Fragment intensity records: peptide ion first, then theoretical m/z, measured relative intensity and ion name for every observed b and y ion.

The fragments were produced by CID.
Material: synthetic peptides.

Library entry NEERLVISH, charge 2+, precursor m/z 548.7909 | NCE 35
156.077 16 y1
243.109 41 y2
244.093 7 b2
284.676 1 y5 2+
356.193 22 y3
362.727 5 y6 2+
371.198 2 b6 2+
373.135 2 b3
427.740 51 b7 2+
455.261 7 y4
471.256 4 b8 2+
491.769 4 y8 2+
529.237 7 b4
568.345 4 y5
642.321 7 b5
724.446 10 y6
741.389 50 b6
853.489 10 y7
854.473 100 b7
941.505 91 b8

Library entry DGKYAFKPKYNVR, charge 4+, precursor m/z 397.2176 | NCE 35
259.485 3 y6 3+
274.187 9 y2
276.150 9 y4 2+
351.206 12 y8 3+
374.885 6 y9 3+
388.230 100 y3
429.240 28 y10 3+
452.772 22 y7 2+
471.938 22 y11 3+
490.945 56 y12 3+
518.285 9 b9 2+
526.306 16 y8 2+
535.251 6 b5
551.294 19 y4
561.825 6 y9 2+
643.356 19 y10 2+
682.320 9 b6
776.441 6 y6

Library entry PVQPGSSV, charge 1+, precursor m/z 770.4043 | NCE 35
292.150 2 y3
325.187 7 b3
422.240 4 b4
446.225 100 y5
479.261 3 b5
566.293 6 b6
574.283 9 y6
653.325 16 b7

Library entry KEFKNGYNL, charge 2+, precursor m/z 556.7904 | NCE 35
246.145 8 y2
258.145 3 b2
405.213 9 b3
409.208 2 y3
434.222 2 b7 2+
466.230 2 y4
491.243 100 b8 2+
492.743 5 y8 2+
533.308 15 b4
580.273 4 y5
647.351 2 b5
704.373 2 b6
708.367 7 y6
855.436 34 y7
867.436 15 b7
981.479 1 b8
984.479 49 y8

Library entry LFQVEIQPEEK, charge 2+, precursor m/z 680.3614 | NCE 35
261.160 7 b2
276.155 7 y2
372.200 1 y6 2+
389.218 23 b3
405.198 2 y3
486.256 3 y8 2+
488.287 15 b4
502.251 100 y4
550.285 27 y9 2+
617.329 29 b5
623.819 10 y10 2+
630.309 44 y5
730.413 42 b6
743.393 38 y6
858.472 62 b7
872.436 54 y7
955.525 2 b8
971.504 43 y8
1084.567 7 b9
1099.563 15 y9
1213.610 6 b10

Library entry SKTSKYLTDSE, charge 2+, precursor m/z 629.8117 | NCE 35
216.134 24 b2
235.092 18 y2
317.182 8 b3
350.119 5 y3
404.214 7 b4
428.208 7 y7 2+
451.167 13 y4
455.256 7 b8 2+
471.724 4 y8 2+
512.769 27 b9 2+
522.248 7 y9 2+
532.309 28 b5
556.285 21 b10 2+
564.251 14 y5
586.296 19 y10 2+
695.372 13 b6
727.314 19 y6
808.456 41 b7
855.409 12 y7
909.504 26 b8
942.441 39 y8
1024.531 36 b9
1043.489 100 y9
1111.563 4 b10

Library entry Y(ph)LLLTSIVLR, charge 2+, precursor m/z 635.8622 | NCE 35
288.203 15 y2
344.721 1 y6 2+
357.121 26 b2
387.271 24 y3
457.805 2 y8 2+
470.205 54 b3
500.355 16 y4
514.347 1 y9 2+
583.289 46 b4
587.388 39 y5
684.337 19 b5
688.435 100 y6
771.369 3 b6
801.519 65 y7
884.453 12 b7
914.603 32 y8
983.521 17 b8
1096.605 11 b9

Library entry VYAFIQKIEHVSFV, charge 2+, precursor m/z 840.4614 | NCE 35
263.139 12 b2
265.155 4 y2
334.176 17 b3
352.187 3 y3
415.724 3 y7 2+
451.255 7 y4
479.771 2 y8 2+
481.245 13 b4
482.287 5 b8 2+
588.314 32 y5
594.329 18 b5
600.343 6 y10 2+
615.338 51 b10 2+
664.872 100 b11 2+
673.877 11 y11 2+
708.388 64 b12 2+
709.396 59 y12 2+
717.357 20 y6
722.387 16 b6
781.922 87 b13 2+
790.927 19 y13 2+
830.441 9 y7
850.482 7 b7
958.536 19 y8
963.566 23 b8
1086.594 24 y9
1092.609 40 b9
1199.678 21 y10
1229.668 26 b10
1328.736 15 b11
1346.747 5 y11
1415.768 4 b12
1417.784 4 y12